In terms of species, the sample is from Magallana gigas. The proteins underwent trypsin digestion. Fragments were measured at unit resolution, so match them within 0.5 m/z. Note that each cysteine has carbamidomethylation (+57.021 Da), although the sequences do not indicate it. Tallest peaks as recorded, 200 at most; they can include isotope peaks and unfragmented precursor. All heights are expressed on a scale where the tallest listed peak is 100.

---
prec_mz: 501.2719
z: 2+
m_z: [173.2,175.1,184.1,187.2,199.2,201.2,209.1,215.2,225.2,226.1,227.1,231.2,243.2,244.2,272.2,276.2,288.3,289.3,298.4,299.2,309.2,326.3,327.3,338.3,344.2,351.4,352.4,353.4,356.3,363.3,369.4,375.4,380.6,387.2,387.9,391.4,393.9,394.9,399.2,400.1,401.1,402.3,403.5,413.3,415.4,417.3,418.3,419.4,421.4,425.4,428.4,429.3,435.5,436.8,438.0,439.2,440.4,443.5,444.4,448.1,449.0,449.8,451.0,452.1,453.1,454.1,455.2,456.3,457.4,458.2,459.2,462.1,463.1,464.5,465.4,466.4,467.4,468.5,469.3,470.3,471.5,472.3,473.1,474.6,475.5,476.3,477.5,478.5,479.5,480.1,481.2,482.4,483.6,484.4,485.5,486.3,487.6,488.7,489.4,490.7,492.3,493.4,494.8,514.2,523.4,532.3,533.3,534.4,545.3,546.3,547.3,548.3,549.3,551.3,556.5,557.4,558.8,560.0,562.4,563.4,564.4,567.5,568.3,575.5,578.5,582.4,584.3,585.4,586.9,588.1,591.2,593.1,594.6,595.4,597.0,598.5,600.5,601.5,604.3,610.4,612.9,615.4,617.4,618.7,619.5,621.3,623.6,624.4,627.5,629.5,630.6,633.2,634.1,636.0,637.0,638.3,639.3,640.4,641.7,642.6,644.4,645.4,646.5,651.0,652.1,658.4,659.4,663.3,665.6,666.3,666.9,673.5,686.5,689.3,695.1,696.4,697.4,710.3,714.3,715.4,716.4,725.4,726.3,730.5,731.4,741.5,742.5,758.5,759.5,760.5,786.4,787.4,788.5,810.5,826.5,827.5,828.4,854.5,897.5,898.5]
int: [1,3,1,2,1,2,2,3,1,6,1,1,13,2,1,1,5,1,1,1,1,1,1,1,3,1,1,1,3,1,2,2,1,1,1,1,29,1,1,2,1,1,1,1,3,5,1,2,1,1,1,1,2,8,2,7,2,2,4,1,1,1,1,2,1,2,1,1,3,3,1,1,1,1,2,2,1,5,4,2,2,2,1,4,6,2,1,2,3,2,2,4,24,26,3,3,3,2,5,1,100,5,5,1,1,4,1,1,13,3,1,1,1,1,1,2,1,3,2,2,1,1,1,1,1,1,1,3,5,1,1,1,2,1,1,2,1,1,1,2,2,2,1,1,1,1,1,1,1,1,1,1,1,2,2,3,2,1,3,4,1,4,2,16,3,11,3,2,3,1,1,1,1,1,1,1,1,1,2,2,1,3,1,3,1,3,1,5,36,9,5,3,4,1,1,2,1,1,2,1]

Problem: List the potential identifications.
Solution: NQTLQELR 99%

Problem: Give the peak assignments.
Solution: y1 at 175.1 | a2 at 215.2 | b2-NH3 at 226.1 | b2 at 243.2 | y2 at 288.3 | b3 at 344.2 | y3 at 417.3 | y3 iso1 at 418.3 | b4-H2O at 439.2 | b4-H2O iso1 at 440.4 | b4 at 457.4 | precursor-H2O(2+) at 492.3 | y4 at 545.3 | y4 iso1 at 546.3 | b5 at 585.4 | y5 at 658.4 | y5 iso1 at 659.4 | b6 at 714.3 | y6-H2O at 741.5 | y6-H2O iso1 at 742.5 | y6 at 759.5 | y6 iso1 at 760.5

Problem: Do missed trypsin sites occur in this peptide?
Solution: Zero.

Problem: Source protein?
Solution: Tropomodulin (A0A8W8NUX9), residues 328 to 335 (not unique: other genes encoding it, 9).

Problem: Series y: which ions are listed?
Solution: y1, y2, y3, y4, y5 and y6.

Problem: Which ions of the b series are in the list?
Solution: b2, b3, b4, b5 and b6.